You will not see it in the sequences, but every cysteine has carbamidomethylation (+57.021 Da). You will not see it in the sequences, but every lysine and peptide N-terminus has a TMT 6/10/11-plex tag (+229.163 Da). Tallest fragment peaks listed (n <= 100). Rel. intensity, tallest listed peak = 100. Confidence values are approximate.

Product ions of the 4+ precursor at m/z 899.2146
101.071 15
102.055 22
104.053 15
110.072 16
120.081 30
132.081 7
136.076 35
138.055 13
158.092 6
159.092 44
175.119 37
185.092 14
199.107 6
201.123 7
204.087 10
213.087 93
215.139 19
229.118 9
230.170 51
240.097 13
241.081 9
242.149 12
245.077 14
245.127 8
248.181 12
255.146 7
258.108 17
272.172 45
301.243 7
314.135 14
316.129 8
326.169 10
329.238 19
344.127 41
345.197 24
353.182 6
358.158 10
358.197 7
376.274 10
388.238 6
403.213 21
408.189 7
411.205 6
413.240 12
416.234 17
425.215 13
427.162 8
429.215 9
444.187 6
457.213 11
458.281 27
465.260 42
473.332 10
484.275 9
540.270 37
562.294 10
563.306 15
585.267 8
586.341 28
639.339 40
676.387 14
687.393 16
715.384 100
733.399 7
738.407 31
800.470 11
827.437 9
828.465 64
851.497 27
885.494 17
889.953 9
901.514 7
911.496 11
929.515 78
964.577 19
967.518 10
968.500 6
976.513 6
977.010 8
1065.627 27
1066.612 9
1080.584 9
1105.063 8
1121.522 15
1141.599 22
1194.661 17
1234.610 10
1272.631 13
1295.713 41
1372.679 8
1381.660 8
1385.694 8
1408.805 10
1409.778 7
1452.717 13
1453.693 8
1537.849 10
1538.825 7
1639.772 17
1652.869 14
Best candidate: VEQELTPDMLQEWLDELTETLLVVHMPR
Probability correct: 99%
Other candidates: none close
Mods: only the fixed ones
Monoisotopic mass: 3592.8360 Da
Error: -1.9 ppm
Explained intensity: 71%
Organism: Bos taurus
Observed mass: 3592.829 Da
Annotation:
- 175.119: y1+
- 272.172: y2+
- 403.213: y3+
- 540.270: y4+
- 639.339: y5+
- 738.407: y6+
- 851.497: y7+
- 964.577: y8+
- 1065.627: y9+
- 1194.661: y10+
- 1295.713: y11+
- 1408.805: y12+
- 1537.849: y13+
- 1652.869: y14+
- 976.513: y16++
- 1105.063: y18++
- 329.238: b1+
- 458.281: b2+
- 586.341: b3+
- 715.384: b4+
- 828.465: b5+
- 929.515: b6+
- 1141.599: b8+
- 1272.631: b9+
- 158.092: y1-NH3+
- 255.146: y2-NH3+
- 967.518: y16-H2O++
- 911.496: b6-H2O+
- 301.243: a1+
- 800.470: a5+
- 901.514: a6+
- 185.092: int PD-CO
- 199.107: int TP
- 201.123: int LD-CO
- 213.087: int PD
- 215.139: int LT
- 229.118: int LD
- 240.097: int EQ-H2O
- 242.149: int LQ
- 245.077: int DE
- 258.108: int EQ
- 314.135: int TPD
- 316.129: int EW
- 344.127: int PDM
- 358.158: int LDE
- 411.205: int EWL-H2O
- 429.215: int EWL
- 444.187: int QEW
- 457.213: int PDML
- 585.267: int PDMLQ
- 101.071: imm. Q
- 102.055: imm. E
- 104.053: imm. M
- 110.072: imm. H
- 159.092: imm. W
- 230.170: tag ion
- 977.010: y16++ iso1

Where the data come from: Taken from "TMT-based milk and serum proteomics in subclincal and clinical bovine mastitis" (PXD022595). Organism(s): Bos taurus. Conditions of this sample: material: serum. Peptides were generated by digestion with trypsin. MS used: Q Exactive.